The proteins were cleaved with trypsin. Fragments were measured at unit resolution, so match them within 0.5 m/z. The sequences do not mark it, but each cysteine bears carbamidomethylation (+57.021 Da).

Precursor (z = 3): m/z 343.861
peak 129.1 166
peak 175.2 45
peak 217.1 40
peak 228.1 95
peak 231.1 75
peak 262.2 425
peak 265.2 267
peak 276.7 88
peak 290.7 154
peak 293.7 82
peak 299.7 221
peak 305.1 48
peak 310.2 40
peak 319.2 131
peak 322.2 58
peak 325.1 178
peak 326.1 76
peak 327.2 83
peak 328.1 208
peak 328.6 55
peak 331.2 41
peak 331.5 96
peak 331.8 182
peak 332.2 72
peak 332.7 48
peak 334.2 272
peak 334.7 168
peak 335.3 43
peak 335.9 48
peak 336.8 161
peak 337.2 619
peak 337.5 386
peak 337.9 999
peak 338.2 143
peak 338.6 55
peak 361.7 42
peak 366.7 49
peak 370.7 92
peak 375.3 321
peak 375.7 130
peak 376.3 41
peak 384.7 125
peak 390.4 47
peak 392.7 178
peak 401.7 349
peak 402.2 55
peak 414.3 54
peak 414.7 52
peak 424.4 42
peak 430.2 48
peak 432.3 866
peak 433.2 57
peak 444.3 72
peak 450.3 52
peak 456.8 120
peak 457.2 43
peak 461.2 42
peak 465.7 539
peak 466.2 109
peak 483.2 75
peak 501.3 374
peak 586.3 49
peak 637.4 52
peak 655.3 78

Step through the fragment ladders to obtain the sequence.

Precursor m/z = 343.861, charge = 3+, neutral mass = 1028.561 Da.

The y ions, taken from the C-terminus, build up from water plus a proton (19.018):
y1 175.2: +156.2 = R
y2 262.2: +87.0 = S
y3 375.3: +113.1 = L/I
y4 432.3: +57.0 = G
y6 586.3: +154.0 = maybe G + P; order not shown
The last y ion falls 443.3 short of MH+, which corresponds to an unread stretch

Starting from a proton (1.007), the b series reads from the N-terminus:
b2 228.1: +227.1 = maybe A + R, or K/Q + V, or L/I + N; order not shown
b4 444.3: +216.2 = maybe D + T, or E + S; order not shown
b5 501.3: +57.0 = G
b7 655.3: +154.0 = maybe G + P; order not shown
Delta (MH+ - H2O - last b): 356.3 = an unread stretch

Across the two ladders, b 501.3 to the complement of y 432.3: 97.0 = P

Sequence with mass gaps: (227.1 Da)(216.2 Da)GPGLSR. L = Leu or Ile.

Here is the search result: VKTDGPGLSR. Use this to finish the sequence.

227.1: VK, 227.163 by calculation
216.2: TD, 216.075 by calculation
The whole peptide comes to 1028.561 Da, against 1028.561 measured.

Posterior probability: 99%
Labelled peaks: prec-H2O^3 = 337.9; y4 = 432.3; y9^2 = 465.7; y2 = 262.2; b5 = 501.3; y8^2 = 401.7; y3 = 375.3; y5^2 = 265.2; b6^2 = 299.7; b7^2 = 328.1; b6-H2O^2 = 290.7; b7-H2O^2 = 319.2; b8-H2O^2 = 375.7; b8^2 = 384.7; b2 = 228.1; y6^2 = 293.7; b7 = 655.3; b4 = 444.3; y4 M+1 = 433.2; y4-H2O = 414.3; y6 = 586.3; y1 = 175.2